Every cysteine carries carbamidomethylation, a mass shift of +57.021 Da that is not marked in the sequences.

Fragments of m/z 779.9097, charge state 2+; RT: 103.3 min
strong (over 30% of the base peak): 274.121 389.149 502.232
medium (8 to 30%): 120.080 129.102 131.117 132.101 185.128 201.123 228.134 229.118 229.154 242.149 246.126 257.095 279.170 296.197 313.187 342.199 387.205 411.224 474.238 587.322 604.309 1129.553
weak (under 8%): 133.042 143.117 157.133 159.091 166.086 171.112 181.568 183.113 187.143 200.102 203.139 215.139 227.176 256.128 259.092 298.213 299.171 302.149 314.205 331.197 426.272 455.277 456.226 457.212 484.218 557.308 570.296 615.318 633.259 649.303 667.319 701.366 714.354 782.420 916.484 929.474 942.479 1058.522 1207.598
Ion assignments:
- 313.187: y3-H2O
- 185.128: b2
- 132.101: y1
- 1129.553: b11
- 1058.522: b10
- 203.139: y2
- 929.474: b9
- 782.420: b8-H2O
- 157.133: a2
- 331.197: y3
- 298.213: b3
- 426.272: b4
- 557.308: b5
- 701.366: b7
Suggested sequence: ALIQMGSVEEAVQAL (90%)
PTMs: none
Backbone bonds with an ion: 11 of 14
From protein: Polypyrimidine tract-binding protein 1 (PTBP1, P26599)
Location: 520-534
Protein's organism: Homo sapiens
Precursor neutral mass: 1557.805 Da
Specificity: one end was not made by the enzyme

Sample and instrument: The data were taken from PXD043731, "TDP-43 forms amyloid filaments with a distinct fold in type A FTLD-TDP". Derived from Homo sapiens. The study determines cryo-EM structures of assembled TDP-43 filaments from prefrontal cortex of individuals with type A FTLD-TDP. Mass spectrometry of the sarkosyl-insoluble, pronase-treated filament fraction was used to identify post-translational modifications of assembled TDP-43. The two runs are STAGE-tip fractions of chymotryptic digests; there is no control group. The digestion used chymotrypsin. The instrument in this experiment was Orbitrap Eclipse; ions were fragmented by HCD.